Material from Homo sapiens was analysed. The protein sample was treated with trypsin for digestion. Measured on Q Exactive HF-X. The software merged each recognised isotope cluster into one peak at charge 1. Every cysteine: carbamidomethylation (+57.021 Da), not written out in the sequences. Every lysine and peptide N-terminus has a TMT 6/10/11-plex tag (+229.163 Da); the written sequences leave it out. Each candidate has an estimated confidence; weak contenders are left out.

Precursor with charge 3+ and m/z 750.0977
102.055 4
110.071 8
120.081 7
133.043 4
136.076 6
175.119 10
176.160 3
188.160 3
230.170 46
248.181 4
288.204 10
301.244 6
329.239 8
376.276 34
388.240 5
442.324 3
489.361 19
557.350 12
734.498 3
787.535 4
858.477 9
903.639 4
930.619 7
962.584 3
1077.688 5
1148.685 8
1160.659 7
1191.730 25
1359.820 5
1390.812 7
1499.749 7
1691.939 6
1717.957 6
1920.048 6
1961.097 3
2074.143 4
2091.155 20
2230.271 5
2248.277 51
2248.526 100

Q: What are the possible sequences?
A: VLDVSDLESVTSKEIR
P(correct): 99%
Competing matches: none

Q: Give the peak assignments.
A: 102.06 imm(E) | 175.12 y1 | 230.17 intact tag | 288.20 y2 | 301.24 a1 | 329.24 b1 | 442.32 b2 | 557.35 b3 | 858.48 b6 | 962.58 y6 | 1148.69 y8 | 1390.81 y10 | 1691.94 y13 | 1920.05 y15 | 1961.10 b14 | 2248.28 p

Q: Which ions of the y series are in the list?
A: y1, y2, y6, y8, y10, y13 and y15.

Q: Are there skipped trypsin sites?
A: The missed-cleavage count is 1, with no cut after K13.